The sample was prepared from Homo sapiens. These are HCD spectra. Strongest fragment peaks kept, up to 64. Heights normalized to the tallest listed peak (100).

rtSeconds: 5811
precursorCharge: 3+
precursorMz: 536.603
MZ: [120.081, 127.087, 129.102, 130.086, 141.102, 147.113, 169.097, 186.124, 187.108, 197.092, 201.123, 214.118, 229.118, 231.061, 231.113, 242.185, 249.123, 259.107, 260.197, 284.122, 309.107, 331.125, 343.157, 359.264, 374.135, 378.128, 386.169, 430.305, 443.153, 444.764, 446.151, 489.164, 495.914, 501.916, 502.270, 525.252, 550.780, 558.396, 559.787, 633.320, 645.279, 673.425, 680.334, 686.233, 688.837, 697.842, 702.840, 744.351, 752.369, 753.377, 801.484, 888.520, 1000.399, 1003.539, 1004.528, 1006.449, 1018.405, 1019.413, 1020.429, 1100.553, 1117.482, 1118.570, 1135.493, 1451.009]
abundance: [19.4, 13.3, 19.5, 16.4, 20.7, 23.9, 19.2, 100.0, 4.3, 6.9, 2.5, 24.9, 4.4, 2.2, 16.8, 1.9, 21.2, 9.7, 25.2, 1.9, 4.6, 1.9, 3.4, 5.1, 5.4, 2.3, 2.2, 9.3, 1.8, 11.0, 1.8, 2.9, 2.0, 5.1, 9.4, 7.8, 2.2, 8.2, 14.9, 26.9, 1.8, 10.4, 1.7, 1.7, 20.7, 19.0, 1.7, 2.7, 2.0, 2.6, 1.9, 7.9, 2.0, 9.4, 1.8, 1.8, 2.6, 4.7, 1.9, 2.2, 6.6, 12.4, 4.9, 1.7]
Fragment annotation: 147.11 is y1 +K, 260.20 is y2 +L, 359.26 is y3 +V, 430.31 is y4 +A, 558.40 is y5 +K, 673.43 is y6 +D, 801.48 is y7 +Q, 888.52 is y8 +S, 444.76 is y8²⁺, 1003.54 is y9 +D, 502.27 is y9²⁺, 1118.57 is y10 +D, 559.79 is y10²⁺, 633.32 is y11²⁺ +F, 697.84 is y12²⁺ +E, 214.12 is b2 +NV, 343.16 is b3 +E, 129.10 is y1-H2O, 130.09 is y1-NH3, 242.19 is y2-H2O, 1100.55 is y10-H2O, 550.78 is y10-H2O²⁺, 688.84 is y12-H2O²⁺, 197.09 is b2-NH3, 186.12 is a2, 201.12 is int VE-CO, 229.12 is int VE, 231.06 is int DD, 331.13 is int DSQ, 378.13 is int FDD, 446.15 is int DDSQ, 120.08 is immonium F
Candidate peptides: {"NVEFDDSQDKAVLK": "99%"}
Calculated monoisotopic mass: 1606.7839 Da; Explained intensity: 70%; Protein match: Carbonic anhydrase 2 (CA2, P00918); Order taken from the database: N1-V2